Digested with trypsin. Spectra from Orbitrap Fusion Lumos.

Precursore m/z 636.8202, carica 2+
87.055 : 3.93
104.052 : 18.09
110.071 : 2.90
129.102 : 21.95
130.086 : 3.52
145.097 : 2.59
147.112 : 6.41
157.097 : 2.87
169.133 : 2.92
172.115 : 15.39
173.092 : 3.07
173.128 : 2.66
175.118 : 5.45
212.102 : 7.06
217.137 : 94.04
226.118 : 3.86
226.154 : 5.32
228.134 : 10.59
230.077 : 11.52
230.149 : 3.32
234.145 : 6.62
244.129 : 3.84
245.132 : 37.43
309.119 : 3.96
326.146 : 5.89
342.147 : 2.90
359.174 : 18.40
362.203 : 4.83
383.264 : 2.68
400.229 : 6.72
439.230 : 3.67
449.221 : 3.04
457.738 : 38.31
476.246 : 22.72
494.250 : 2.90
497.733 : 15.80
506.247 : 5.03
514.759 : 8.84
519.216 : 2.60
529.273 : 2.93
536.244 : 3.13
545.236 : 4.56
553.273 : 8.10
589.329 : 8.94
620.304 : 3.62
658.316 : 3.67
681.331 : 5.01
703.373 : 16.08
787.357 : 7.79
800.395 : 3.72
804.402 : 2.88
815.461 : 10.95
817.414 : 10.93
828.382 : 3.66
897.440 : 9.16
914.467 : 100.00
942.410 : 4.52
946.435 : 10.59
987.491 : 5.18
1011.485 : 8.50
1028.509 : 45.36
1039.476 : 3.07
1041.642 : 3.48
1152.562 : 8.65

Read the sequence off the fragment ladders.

For precursor m/z 636.8202 and charge 2+: neutral mass 1271.626 Da.

y ions: C-terminus first, starting mass water plus a proton (19.018):
y1 147.112: +128.094 = K
y2 234.145: +87.033 = S
y3 362.203: +128.058 = Q
y4 476.246: +114.043 = N
y5 589.329: +113.083 = L/I
y6 703.373: +114.044 = N
y7 817.414: +114.041 = N
y8 914.467: +97.053 = P
y9 1028.509: +114.042 = N
From the last y ion to the intact peptide (MH+): 244.12 = tentatively F + P, or L/I + M, order unknown

b-ion series, N-terminus onward, starting at 1.007 (a proton):
b2 245.132: +244.125 = tentatively F + P, or L/I + M, order unknown
b3 359.174: +114.042 = N

Combined: <244.125>NPNNLNQSK. These steps give only the mass of each gap. L stands for leucine or isoleucine, which have the same mass.

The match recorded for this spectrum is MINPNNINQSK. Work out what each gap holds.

- MI: calculated 244.125, observed 244.125
Total: 1271.629 Da calculated, 1271.626 Da from the precursor.

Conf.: firm
Explained peaks: 147.112 (y1); 234.145 (y2); 362.203 (y3); 476.246 (y4); 589.329 (y5); 703.373 (y6); 817.414 (y7); 914.467 (y8); 457.738 (y8++); 1028.509 (y9); 514.759 (y9++); 245.132 (b2); 359.174 (b3); 129.102 (y1-H2O); 130.086 (y1-NH3); 800.395 (y7-NH3); 897.440 (y8-NH3); 449.221 (y8-NH3++); 1011.485 (y9-NH3); 506.247 (y9-NH3++); 342.147 (b3-NH3); 217.137 (a2); 212.102 (int NP); 228.134 (int IN); 326.146 (int NPN); 439.230 (int INPN); 553.273 (int PNNIN); 681.331 (int PNNINQ); 87.055 (N immonium); 104.052 (M immonium)